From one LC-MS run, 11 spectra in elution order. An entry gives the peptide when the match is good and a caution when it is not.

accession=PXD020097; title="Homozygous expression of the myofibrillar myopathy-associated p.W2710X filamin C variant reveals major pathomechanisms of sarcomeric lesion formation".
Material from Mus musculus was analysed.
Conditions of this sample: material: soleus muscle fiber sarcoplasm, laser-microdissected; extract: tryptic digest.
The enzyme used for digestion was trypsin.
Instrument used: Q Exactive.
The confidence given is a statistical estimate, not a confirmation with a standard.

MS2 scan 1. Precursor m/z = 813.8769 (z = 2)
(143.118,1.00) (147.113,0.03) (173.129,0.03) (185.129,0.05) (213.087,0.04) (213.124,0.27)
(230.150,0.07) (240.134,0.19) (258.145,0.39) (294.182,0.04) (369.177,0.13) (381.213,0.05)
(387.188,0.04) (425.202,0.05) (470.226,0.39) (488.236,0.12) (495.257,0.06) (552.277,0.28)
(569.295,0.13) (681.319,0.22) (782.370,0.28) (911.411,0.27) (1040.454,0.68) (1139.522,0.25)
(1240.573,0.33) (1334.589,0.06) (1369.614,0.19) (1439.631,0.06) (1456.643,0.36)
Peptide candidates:
- (+57.02)-LSETVEETEGNSFK 0.85
- something else 0.15
PTMs: carbamidomethylation on the N-terminus
Cleavages seen: 13 of 13
Species: Mus musculus
Annotation: 147.113 y1 +K, 294.182 y2 +F, 381.213 y3 +S, 495.257 y4 +N, 552.277 y5 +G, 681.319 y6 +E, 782.370 y7 +T, 911.411 y8 +E, 1040.454 y9 +E, 1139.522 y10 +V, 1240.573 y11 +T, 1369.614 y12 +E, 1456.643 y13 +S, 258.145 b2 +(+57.02)-LS, 387.188 b3 +E, 488.236 b4 +T, 1439.631 y13-NH3, 240.134 b2-H2O, 369.177 b3-H2O, 470.226 b4-H2O, 569.295 b5-H2O, 143.118 a1, 230.150 a2

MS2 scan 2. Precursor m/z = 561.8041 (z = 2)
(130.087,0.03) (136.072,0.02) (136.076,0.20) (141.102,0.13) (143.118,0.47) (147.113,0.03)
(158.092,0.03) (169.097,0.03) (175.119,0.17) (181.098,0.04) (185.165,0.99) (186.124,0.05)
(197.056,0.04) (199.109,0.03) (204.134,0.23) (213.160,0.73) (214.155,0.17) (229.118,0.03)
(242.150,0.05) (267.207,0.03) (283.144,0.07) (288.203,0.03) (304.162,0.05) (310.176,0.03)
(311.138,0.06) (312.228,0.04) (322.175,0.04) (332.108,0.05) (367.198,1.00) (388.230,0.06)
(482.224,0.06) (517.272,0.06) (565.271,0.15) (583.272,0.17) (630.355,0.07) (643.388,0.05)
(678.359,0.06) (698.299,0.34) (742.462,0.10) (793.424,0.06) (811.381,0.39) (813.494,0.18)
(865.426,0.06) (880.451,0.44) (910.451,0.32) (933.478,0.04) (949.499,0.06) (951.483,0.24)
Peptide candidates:
- VLVLDTDYK(+57.02) 0.65
- VLVLDTD(+57.02)YK 0.05
- something else 0.30
Annotation (first sequence): 204.134 y1 +K(+57.02), 367.198 y2 +Y, 482.224 y3 +D, 583.272 y4 +T, 698.299 y5 +D, 811.381 y6 +L, 910.451 y7 +V, 213.160 b2 +VL, 312.228 b3 +V, 186.124 y1-H2O, 185.165 a2, 229.118 internal LD, 332.108 internal DTD, 136.076 imm Y

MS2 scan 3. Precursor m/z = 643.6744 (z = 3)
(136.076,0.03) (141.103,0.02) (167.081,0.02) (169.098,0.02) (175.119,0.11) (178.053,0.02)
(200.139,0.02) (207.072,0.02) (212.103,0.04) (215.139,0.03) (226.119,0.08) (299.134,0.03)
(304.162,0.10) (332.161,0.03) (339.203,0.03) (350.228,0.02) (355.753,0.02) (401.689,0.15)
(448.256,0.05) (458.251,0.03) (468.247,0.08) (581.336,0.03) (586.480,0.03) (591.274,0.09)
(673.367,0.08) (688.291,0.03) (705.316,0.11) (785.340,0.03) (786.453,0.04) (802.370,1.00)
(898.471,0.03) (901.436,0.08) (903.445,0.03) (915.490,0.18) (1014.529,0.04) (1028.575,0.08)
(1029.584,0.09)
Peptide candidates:
- (+57.02)-YKVPQLEIVPNSAEER 0.70
- something else 0.30
Annotation: 175.119 y1 +R, 304.162 y2 +E, 591.274 y5 +SAE, 705.316 y6 +N, 802.370 y7 +P, 401.689 y7²⁺, 901.436 y8 +V, 1014.529 y9 +I, 448.256 b3 +(+57.02)-YKV, 673.367 b5 +PQ, 786.453 b6 +L, 915.490 b7 +E, 458.251 b7²⁺, 1028.575 b8 +I, 688.291 y6-NH3, 785.340 y7-NH3, 332.161 b2-NH3, 898.471 b7-NH3, 212.103 internal PN, 226.119 internal PQ, 299.134 internal PNS, 339.203 internal PQL, 468.247 internal PQLE, 136.076 imm Y, 1029.584 b8 isotope

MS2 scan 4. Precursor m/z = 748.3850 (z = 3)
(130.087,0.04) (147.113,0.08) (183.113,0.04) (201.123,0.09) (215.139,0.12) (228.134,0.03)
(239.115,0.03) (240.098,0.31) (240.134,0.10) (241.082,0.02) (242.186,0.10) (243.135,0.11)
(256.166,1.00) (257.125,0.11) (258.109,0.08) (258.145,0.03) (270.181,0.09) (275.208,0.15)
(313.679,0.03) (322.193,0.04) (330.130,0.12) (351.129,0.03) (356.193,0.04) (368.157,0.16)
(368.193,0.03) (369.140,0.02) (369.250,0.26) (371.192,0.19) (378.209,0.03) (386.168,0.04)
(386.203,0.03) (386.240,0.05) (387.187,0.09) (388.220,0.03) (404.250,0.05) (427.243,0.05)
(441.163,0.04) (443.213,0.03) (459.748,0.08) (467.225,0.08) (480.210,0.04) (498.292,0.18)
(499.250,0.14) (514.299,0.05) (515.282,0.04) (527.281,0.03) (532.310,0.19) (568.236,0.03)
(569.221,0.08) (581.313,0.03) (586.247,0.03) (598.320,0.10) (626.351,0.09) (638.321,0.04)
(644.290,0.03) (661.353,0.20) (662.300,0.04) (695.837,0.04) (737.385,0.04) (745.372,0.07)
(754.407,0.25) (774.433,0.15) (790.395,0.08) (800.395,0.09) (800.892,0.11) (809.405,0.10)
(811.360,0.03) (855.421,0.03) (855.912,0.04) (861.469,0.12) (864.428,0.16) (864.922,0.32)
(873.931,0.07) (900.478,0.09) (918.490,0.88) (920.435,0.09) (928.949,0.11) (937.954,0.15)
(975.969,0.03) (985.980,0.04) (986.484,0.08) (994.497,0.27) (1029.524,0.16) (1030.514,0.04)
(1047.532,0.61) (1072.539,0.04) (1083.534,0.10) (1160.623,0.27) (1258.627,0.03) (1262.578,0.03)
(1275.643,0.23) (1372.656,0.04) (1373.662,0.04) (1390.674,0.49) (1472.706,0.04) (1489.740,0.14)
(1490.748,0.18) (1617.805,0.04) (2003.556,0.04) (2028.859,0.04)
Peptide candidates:
- VK(+27.99)LEQQVDDLEGSLEQEKK 0.85
- (+27.99)-VKLEQQVDDLEGSLEQEKK 0.05
PTMs: formylation on K2
Cleavages seen: 18 of 18
Annotation (first sequence): 147.113 y1 +K, 275.208 y2 +K, 404.250 y3 +E, 532.310 y4 +Q, 661.353 y5 +E, 774.433 y6 +L, 861.469 y7 +S, 918.490 y8 +G, 459.748 y8²⁺, 1047.532 y9 +E, 1160.623 y10 +L, 1275.643 y11 +D, 638.321 y11²⁺, 1390.674 y12 +D, 695.837 y12²⁺, 1489.740 y13 +V, 745.372 y13²⁺, 1617.805 y14 +Q, 809.405 y14²⁺, 937.954 y16²⁺ +EQ, 994.497 y17²⁺ +L, 1072.539 y18²⁺ +K(+27.99), 256.166 b2 +VK(+27.99), 369.250 b3 +L, 498.292 b4 +E, 626.351 b5 +Q, 313.679 b5²⁺, 754.407 b6 +Q, 427.243 b7²⁺ +V, 1083.534 b9 +DD, 130.087 y1-NH3, 386.240 y3-H2O, 514.299 y4-H2O, 515.282 y4-NH3, 258.145 y4-NH3²⁺, 900.478 y8-H2O, 1029.524 y9-H2O, 1030.514 y9-NH3, 1258.627 y11-NH3, 1372.656 y12-H2O, 1472.706 y13-NH3, 800.395 y14-H2O²⁺, 800.892 y14-NH3²⁺, 864.428 y15-H2O²⁺, 864.922 y15-NH3²⁺, 928.949 y16-H2O²⁺, 985.980 y17-NH3²⁺, 737.385 b6-NH3, 975.969 b17-H2O²⁺, 183.113 internal SL-H2O, 201.123 internal SL, 215.139 internal LE-CO, 228.134 internal QV, 240.098 internal EQ-H2O, 242.186 internal K(+27.99)L-CO, 243.135 internal LE, 257.125 internal QQ, 258.109 internal EQ, 270.181 internal K(+27.99)L, 330.130 internal VDD, 356.193 internal QQV, 368.157 internal EQQ-H2O, 368.193 internal QEK-H2O, 371.192 internal LEQ, 386.168 internal EQQ, 386.203 internal QEK, 387.187 internal LEGS, 443.213 internal VDDL, 499.250 internal LEQQ, 527.281 internal K(+27.99)LEQ, 986.484 y17-NH3²⁺ isotope, 1373.662 y12-H2O isotope, 1490.748 y13 isotope

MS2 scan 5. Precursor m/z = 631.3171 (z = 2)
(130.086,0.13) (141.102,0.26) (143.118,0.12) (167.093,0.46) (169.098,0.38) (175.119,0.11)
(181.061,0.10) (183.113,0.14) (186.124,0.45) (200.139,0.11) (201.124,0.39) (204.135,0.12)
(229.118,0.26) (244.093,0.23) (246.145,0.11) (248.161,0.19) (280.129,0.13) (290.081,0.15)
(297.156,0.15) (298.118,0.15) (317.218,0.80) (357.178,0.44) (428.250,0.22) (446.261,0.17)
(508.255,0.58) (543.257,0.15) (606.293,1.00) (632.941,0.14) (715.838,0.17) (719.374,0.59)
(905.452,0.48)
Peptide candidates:
- LDQWLC(+57.02)EK(+57.02)L 0.70
- something else 0.30
Annotation: 317.218 y2 +K(+57.02)L, 446.261 y3 +E, 606.293 y4 +C(+57.02), 719.374 y5 +L, 905.452 y6 +W, 229.118 b2 +LD, 357.178 b3 +Q, 543.257 b4 +W, 428.250 y3-H2O, 508.255 y7-H2O²⁺, 201.124 a2, 244.093 internal DQ, 290.081 internal C(+57.02)E

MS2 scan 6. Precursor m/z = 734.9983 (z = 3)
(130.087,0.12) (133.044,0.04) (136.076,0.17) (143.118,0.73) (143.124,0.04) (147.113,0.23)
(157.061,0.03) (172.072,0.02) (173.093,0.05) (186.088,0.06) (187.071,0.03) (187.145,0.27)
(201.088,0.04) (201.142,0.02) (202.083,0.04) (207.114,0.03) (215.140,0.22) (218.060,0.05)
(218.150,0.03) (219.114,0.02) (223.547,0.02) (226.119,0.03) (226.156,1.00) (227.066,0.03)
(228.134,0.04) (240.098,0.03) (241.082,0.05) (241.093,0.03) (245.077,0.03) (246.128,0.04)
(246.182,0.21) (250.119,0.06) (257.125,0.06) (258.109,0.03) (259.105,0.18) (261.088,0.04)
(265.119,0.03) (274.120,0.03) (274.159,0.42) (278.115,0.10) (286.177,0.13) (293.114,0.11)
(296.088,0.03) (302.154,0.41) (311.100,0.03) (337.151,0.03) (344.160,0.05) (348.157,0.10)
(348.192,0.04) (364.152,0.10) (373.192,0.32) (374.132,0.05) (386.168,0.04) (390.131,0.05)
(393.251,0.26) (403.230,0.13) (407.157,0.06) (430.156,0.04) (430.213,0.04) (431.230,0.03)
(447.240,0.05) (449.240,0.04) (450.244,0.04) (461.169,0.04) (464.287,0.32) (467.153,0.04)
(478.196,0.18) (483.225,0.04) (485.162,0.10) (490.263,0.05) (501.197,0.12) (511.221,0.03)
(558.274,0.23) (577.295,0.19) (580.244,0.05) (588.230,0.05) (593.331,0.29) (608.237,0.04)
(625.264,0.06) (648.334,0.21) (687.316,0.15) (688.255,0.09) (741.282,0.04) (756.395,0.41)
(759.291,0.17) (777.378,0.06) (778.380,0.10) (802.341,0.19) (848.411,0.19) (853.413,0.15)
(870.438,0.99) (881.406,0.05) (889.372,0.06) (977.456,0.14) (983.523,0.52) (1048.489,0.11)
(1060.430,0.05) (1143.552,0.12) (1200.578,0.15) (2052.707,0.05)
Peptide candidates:
- (+57.02)-LMAGQEDSNGC(+57.02)INYEAFVK 0.75
- something else 0.25
Annotation: 147.113 y1 +K, 246.182 y2 +V, 393.251 y3 +F, 464.287 y4 +A, 593.331 y5 +E, 756.395 y6 +Y, 870.438 y7 +N, 983.523 y8 +I, 1143.552 y9 +C(+57.02), 1200.578 y10 +G, 302.154 b2 +(+57.02)-LM, 373.192 b3 +A, 430.213 b4 +G, 558.274 b5 +Q, 687.316 b6 +E, 802.341 b7 +D, 889.372 b8 +S, 1060.430 b10 +NG, 130.087 y1-NH3, 853.413 y7-NH3, 143.118 a1, 274.159 a2, 172.072 internal NG, 173.093 internal EA-CO, 186.088 internal GQ, 201.088 internal EA, 202.083 internal SN, 218.060 internal GC(+57.02), 219.114 internal AF, 227.066 internal ED-H2O, 228.134 internal IN, 240.098 internal QE-H2O, 241.093 internal SNG-H2O, 245.077 internal ED, 250.119 internal NY-CO, 257.125 internal AGQ, 258.109 internal QE, 259.105 internal SNG, 265.119 internal YE-CO, 278.115 internal NY, 293.114 internal YE, 348.157 internal EAF, 364.152 internal YEA, 374.132 internal DSNG, 386.168 internal AGQE, 407.157 internal NYE, 430.156 internal GQED, 478.196 internal NYEA, 511.221 internal YEAF, 133.044 imm C(cam), 136.076 imm Y

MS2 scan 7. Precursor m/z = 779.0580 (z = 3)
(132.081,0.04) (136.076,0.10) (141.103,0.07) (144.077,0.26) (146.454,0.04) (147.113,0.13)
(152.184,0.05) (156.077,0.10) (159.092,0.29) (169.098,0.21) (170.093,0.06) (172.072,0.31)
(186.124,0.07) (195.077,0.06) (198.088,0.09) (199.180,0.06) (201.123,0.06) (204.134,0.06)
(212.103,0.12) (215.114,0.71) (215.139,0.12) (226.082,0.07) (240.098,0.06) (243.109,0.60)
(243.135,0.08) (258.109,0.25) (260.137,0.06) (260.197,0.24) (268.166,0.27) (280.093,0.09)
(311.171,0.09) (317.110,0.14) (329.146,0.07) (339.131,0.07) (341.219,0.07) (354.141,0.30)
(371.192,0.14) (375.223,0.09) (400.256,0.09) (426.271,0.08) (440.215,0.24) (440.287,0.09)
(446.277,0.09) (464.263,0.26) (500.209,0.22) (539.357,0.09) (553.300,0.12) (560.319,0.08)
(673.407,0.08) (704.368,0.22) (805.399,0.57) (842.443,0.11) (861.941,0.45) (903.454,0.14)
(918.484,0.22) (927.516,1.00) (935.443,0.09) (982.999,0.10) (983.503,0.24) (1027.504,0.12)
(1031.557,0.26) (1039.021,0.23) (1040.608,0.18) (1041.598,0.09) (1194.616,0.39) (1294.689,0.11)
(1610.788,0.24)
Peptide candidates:
- (+57.02)-NAQEILSDNVYKDDLNWLK 0.80
- something else 0.20
Annotation: 147.113 y1 +K, 260.197 y2 +L, 446.277 y3 +W, 560.319 y4 +N, 673.407 y5 +L, 903.454 y7 +DD, 1031.557 y8 +K, 1194.616 y9 +Y, 704.368 y11²⁺ +NV, 805.399 y13²⁺ +SD, 861.941 y14²⁺ +L, 918.484 y15²⁺ +I, 982.999 y16²⁺ +E, 172.072 b1 +(+57.02)-N, 243.109 b2 +A, 500.209 b4 +QE, 226.082 b2-NH3, 354.141 b3-NH3, 144.077 a1, 215.114 a2, 201.123 internal LS, 215.139 internal EI-CO, 240.098 internal QE-H2O, 243.135 internal EI, 258.109 internal QE, 317.110 internal SDN, 329.146 internal AQE, 371.192 internal QEI, 136.076 imm Y, 159.092 imm W

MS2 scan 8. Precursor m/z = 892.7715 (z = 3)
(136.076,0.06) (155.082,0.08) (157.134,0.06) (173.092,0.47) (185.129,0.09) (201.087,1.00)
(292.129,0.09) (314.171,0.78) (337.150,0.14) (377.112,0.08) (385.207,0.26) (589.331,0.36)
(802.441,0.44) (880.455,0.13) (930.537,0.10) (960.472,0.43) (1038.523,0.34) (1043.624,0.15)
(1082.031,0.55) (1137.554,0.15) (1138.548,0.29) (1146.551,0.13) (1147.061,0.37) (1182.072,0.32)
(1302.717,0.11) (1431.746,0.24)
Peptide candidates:
- AELAESK(+27.99)C(+57.02)SELEEELKNVTNNLK 0.90
PTMs: formylation on K7 and carbamidomethylation on C8
Cleavages seen: 11 of 22
Species: Mus musculus
Annotation: 589.331 y5, 802.441 y7 +NV, 930.537 y8 +K, 1043.624 y9 +L, 880.455 y15²⁺, 960.472 y16²⁺ +C(+57.02), 1038.523 y17²⁺ +K(+27.99), 1082.031 y18²⁺ +S, 1146.551 y19²⁺ +E, 1182.072 y20²⁺ +A, 201.087 b2 +AE, 314.171 b3 +L, 385.207 b4 +A, 1137.554 y19-H2O²⁺, 173.092 a2, 157.134 internal LA-CO, 185.129 internal LA, 377.112 internal C(+57.02)SE

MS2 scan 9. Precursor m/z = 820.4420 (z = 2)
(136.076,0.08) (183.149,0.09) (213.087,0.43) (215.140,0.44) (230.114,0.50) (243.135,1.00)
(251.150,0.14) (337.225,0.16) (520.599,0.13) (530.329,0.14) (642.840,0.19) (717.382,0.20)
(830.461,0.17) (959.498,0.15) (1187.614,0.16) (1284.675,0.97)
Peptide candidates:
- LEIPDLELADDLK(+27.99)K 0.35
- something else 0.65
Annotation: 717.382 y6, 830.461 y7 +L, 959.498 y8 +E, 1187.614 y10 +DL, 1284.675 y11 +P, 642.840 y11²⁺, 243.135 b2 +LE, 215.140 a2, 213.087 internal PD

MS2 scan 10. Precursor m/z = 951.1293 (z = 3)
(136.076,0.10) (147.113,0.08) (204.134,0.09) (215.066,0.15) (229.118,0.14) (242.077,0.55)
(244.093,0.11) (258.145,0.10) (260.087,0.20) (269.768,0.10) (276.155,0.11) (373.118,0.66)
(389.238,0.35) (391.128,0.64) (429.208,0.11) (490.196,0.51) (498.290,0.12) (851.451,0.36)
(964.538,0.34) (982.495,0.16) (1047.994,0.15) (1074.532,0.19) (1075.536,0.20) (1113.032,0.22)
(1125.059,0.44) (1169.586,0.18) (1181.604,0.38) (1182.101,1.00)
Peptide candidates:
- (+57.02)-DSMVLTWTRPVDDGGAEIEGYILEK 0.40
- something else 0.60
Annotation: 147.113 y1 +K, 276.155 y2 +E, 389.238 y3 +L, 851.451 y7, 964.538 y8 +I, 1074.532 y19²⁺, 1125.059 y20²⁺ +T, 1181.604 y21²⁺ +L, 260.087 b2 +(+57.02)-DS, 391.128 b3 +M, 490.196 b4 +V, 258.145 y2-H2O, 242.077 b2-H2O, 373.118 b3-H2O, 136.076 imm Y, 1182.101 y21²⁺ isotope

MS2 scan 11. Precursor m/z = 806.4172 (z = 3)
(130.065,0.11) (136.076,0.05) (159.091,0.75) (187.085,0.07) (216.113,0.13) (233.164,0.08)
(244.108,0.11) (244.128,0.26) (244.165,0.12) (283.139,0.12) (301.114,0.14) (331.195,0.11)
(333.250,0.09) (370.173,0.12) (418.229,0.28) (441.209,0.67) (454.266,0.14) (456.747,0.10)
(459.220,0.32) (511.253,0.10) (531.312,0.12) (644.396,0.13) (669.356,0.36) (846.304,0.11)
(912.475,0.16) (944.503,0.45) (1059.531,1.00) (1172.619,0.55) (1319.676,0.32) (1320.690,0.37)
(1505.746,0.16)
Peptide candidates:
- (+57.02)-VSGSAPISVGWFLDGNEIISSPK 0.75
- something else 0.25
Annotation: 244.165 y2 +PK, 331.195 y3 +S, 418.229 y4 +S, 531.312 y5 +I, 644.396 y6 +I, 944.503 y9 +GNE, 1059.531 y10 +D, 1172.619 y11 +L, 1319.676 y12 +F, 1505.746 y13 +W, 244.128 b2 +(+57.02)-VS, 459.220 b5 +GSA, 669.356 b7 +PI, 912.475 b10 +SVG, 283.139 b3-H2O, 370.173 b4-H2O, 441.209 b5-H2O, 216.113 internal GW-CO, 244.108 internal GW, 301.114 internal GNE, 454.266 internal PISVG, 159.091 imm W, 1320.690 y12 isotope